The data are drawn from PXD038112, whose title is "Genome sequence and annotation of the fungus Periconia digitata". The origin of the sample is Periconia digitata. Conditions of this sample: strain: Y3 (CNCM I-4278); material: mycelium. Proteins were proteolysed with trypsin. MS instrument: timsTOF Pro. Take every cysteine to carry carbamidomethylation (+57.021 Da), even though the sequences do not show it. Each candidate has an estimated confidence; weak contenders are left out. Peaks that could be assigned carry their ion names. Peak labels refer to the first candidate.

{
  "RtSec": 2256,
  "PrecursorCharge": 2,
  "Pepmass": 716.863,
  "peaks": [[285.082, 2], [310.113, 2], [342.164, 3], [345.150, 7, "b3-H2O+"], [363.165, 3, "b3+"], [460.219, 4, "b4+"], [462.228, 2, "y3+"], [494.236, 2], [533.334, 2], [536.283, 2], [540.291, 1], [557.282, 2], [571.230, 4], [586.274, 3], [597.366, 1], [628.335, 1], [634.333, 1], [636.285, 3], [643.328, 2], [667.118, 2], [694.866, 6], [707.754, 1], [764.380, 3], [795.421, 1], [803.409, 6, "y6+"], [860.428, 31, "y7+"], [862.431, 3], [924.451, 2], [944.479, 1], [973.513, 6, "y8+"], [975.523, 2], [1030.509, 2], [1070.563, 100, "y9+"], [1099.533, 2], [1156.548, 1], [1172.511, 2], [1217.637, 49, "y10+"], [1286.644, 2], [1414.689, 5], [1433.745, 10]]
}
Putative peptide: NTFPIGPLMWEK (near certain, 99%)
Formula: C68H101N15O17S
Calculated mass: 1431.7221 Da
Share of listed intensity explained: 73%
Backbone bonds with an ion: 6 of 11
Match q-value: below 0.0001
Protein match: CRAL-TRIO domain-containing protein (PDIGIT_LOCUS12020, A0A9W4XNW9)
Location: 316-327
Organism: Periconia digitata
Order taken from the database: N1-T2, P7-M9, W10-K12